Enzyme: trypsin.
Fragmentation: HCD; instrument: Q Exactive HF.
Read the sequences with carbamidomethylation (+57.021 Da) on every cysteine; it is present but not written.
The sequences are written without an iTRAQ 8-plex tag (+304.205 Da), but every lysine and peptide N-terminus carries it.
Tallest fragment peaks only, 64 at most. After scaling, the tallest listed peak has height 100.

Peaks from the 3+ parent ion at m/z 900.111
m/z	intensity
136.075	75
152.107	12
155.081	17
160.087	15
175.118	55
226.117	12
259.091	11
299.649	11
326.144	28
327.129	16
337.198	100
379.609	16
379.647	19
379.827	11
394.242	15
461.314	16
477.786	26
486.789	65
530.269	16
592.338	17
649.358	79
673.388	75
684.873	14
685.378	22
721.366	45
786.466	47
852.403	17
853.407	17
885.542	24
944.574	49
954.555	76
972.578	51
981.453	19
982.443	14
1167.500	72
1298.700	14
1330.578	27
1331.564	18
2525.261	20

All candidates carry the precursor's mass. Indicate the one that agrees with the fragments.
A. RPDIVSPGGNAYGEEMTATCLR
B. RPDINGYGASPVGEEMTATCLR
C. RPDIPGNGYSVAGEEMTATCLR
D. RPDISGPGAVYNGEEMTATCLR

A
The counts of b and y ions that match are 16 for A, 9 for B, 9 for C and 9 for D.

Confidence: 99%
Annotated peaks:
y1+: 175.118
y6+: 721.366
y7+: 852.403
y8+: 981.453
y10+: 1167.500
y11+: 1330.578
b1+: 461.314
b3+: 673.388
b3++: 337.198
b4+: 786.466
b5+: 885.542
b6+: 972.578
b6++: 486.789
b9++: 592.338
b10++: 649.358
b11++: 684.873
b6-H2O+: 954.555
b6-H2O++: 477.786
a6+: 944.574
int PG: 155.081
int EE: 259.091
int PGGN: 326.144
Y immonium: 136.075
b11++ M+1: 685.378
y7+ M+1: 853.407